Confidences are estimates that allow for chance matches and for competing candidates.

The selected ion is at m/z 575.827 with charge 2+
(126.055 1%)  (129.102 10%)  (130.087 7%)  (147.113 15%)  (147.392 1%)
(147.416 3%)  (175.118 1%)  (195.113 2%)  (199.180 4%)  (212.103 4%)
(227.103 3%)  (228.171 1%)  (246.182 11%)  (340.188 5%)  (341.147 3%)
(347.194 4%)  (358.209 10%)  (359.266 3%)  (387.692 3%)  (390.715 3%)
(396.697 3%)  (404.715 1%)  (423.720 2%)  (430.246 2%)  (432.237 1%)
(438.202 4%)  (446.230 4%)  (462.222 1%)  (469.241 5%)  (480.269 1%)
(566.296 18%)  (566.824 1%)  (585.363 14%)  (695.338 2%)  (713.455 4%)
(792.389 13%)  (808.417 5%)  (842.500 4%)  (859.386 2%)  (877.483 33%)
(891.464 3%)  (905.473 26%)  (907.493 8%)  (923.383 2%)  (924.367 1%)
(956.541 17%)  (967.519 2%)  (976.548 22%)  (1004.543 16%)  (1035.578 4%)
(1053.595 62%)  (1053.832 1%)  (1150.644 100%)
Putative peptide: PPNEKPEIVK
Assignment confidence: near certain, 99%
Lower-ranked matches: none
Modified residues: none; Formula: C52H87N13O16; Monoisotopic mass: 1149.6394 Da; Cleavages seen: 8 of 9; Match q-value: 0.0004; Protein match: 40S ribosomal protein S15 (LOC118274406, Q962R4); Protein positions: 70-79; Protein's organism: Spodoptera frugiperda; Cleavage: one end was not made by the enzyme; Order not fixed by the main ion series: P6-E7
Ion assignments: 129.10 (y(1)-18) | 130.09 (y(1)-17) | 147.11 (y(1)) | 195.11 (b(2)) | 212.10 (internal PN) | 227.10 (internal PE) | 228.17 (y(2)-18) | 246.18 (y(2)) | 340.19 (internal PEI) | 341.15 (internal PNE) | 359.27 (y(3)) | 387.69 (b(7)-18^2+) | 396.70 (b(7)^2+) | 438.20 (b(4)) | 469.24 (internal PNEK) | 566.30 (b(5)) | 566.82 (precursor-18^2+) | 585.36 (y(5)) | 695.34 (internal PNEKPE) | 713.46 (y(6)) | 792.39 (b(7)) | 842.50 (y(7)) | 877.48 (a(8)) | 905.47 (b(8)) | 956.54 (y(8)) | 976.55 (a(9)) | 1004.54 (b(9)) | 1035.58 (y(9)-18) | 1053.60 (y(9)) | 1150.64 (precursor)

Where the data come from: Species listed for the study: Spodoptera frugiperda and Trichoplusia ni. Conditions of this sample: strain: High Five; material: cells; extract: tryptic peptides, high pH reversed-phase prefractionated; method: MaxQuant Andromeda peak list, HCD FTMS. Digested with trypsin. Fragment peaks have been charge-reduced to 1+ wherever their charge could be determined.